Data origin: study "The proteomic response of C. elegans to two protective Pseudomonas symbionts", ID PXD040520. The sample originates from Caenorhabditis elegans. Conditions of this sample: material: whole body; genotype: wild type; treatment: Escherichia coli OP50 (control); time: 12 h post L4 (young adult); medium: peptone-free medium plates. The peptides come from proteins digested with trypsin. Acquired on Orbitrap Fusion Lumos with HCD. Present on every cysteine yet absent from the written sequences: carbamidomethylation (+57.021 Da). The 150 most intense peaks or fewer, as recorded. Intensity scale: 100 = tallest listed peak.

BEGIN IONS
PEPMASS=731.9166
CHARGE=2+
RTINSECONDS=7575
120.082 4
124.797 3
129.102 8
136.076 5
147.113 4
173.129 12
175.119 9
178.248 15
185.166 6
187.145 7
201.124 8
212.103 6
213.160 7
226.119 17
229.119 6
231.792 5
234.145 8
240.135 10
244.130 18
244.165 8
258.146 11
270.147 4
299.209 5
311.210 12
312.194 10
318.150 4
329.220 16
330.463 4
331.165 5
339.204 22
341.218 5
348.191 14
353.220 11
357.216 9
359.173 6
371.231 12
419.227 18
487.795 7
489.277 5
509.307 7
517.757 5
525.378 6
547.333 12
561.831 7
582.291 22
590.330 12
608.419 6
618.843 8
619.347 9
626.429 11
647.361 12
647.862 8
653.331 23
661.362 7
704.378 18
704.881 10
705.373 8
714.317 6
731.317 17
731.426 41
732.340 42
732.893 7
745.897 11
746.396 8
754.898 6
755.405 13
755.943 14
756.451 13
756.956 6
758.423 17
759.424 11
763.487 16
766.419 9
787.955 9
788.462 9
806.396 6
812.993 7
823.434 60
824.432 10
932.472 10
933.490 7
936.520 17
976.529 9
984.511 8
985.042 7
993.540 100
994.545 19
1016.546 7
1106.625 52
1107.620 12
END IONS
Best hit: VGSILGLGLAYANSK
Confidence: 0.99
Could also be: n/a
Calculated monoisotopic mass: 1461.8191 Da
Error: -0.3 ppm
Matched intensity: 47%
Bond coverage: 12 of 14
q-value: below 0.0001
From protein: 26S proteasome non-ATPase regulatory subunit 2 (rpn-1, Q9GZH5)
Location: 467-481
Residues whose order the peaks leave open: V1-S3
Fragment assignments: y10 at 993.540, y8 at 823.434, y11 at 1106.625, y6 at 653.331, y5 at 582.291, b4-H2O at 339.204, y10 M+1 at 994.545, y4 at 419.227, b3 at 244.130, y9 at 936.520, b3-H2O at 226.119, a4 at 329.220, y3 at 348.191, int. SI-CO at 173.129, int. GSIL at 371.231, y11 M+1 at 1107.620, int. GSI at 258.146, y8 M+1 at 824.432, int. GSI-H2O at 240.135, b4 at 357.216, y7 at 766.419, int. SI at 201.124, y2 at 234.145, a2 at 129.102, b6-H2O at 509.307, immonium Y at 136.076, y3-NH3 at 331.165, int. LGLG at 341.218, y1 at 147.113